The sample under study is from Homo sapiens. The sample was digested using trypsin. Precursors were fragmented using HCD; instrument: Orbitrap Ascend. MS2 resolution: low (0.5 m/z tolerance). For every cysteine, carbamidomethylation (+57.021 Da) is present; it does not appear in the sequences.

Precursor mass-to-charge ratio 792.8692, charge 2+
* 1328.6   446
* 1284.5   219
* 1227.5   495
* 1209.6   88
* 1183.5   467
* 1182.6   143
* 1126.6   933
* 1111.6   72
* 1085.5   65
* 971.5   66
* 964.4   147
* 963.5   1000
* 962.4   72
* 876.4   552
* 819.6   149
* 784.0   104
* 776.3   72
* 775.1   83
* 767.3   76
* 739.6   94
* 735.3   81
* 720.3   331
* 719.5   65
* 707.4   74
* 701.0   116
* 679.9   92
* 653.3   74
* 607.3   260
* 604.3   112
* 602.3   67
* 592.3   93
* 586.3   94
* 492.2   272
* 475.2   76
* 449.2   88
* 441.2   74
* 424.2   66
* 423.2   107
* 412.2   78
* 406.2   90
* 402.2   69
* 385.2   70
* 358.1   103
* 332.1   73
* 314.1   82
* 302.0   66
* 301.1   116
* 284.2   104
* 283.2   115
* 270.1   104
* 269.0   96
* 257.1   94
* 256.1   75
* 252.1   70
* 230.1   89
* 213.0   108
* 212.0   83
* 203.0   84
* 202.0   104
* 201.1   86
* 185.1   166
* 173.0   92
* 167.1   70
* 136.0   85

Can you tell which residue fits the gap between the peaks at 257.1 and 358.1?
The spacing comes out at 101.0. That corresponds to threonine (T), residue mass 101.0.

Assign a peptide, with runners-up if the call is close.
AGQTTYSGVIDCFR[+10.0083]
Confidence in the match: 99%

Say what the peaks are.
136.0: Imm-Y
167.1: y1-H2O
185.1: y1
257.1: b3
332.1: y2
358.1: b4
441.2: b5-H2O
475.2: y3-NH3
492.2: y3
604.3: b6-H2O
607.3: y4
720.3: y5
784.0: parent-H2O++
819.6: y6
876.4: y7
963.5: y8
964.4: y8 13C
1126.6: y9
1209.6: y10-H2O
1227.5: y10
1328.6: y11

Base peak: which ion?
At m/z 963.5: y8, corresponding to the last 8 residues (SGVIDCFR), charge 1+.

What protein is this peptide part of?
Electrogenic aspartate/glutamate antiporter SLC25A12, mitochondrial (SLC25A12, O75746), residues 552 to 565; the same sequence is also encoded elsewhere (other genes: 1).